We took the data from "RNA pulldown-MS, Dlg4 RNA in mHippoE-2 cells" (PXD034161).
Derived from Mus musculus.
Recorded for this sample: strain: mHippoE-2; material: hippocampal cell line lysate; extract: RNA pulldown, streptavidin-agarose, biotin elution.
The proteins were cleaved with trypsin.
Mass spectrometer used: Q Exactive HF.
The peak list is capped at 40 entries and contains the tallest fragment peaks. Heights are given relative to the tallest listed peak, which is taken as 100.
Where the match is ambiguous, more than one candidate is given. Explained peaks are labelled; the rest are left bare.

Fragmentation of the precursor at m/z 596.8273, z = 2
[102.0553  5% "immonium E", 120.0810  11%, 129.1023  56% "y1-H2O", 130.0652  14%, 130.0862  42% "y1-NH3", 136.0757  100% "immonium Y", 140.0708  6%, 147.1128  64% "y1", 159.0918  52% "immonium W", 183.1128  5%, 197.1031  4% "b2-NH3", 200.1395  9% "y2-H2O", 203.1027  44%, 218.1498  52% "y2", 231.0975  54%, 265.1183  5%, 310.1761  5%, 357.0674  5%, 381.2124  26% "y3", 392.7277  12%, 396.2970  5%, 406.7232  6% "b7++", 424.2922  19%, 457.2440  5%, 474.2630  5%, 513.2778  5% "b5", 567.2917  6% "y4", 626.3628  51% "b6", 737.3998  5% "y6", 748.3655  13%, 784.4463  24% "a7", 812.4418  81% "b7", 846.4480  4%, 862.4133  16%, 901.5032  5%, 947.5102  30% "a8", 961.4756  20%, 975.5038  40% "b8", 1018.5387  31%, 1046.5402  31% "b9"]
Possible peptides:
* GREIGLWYAK (confidence 99%)
Molecular formula: C56H85N15O14
Calculated monoisotopic mass: 1191.6400 Da
Mass error: +0.0 ppm
Intensity explained: 71%
Cleavages seen: 6 of 9
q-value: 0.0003
Source protein: ATP-dependent DNA/RNA helicase DHX36 (Dhx36, Q8VHK9)
Residues: 52-61
Residues the ladder does not order: G1-I4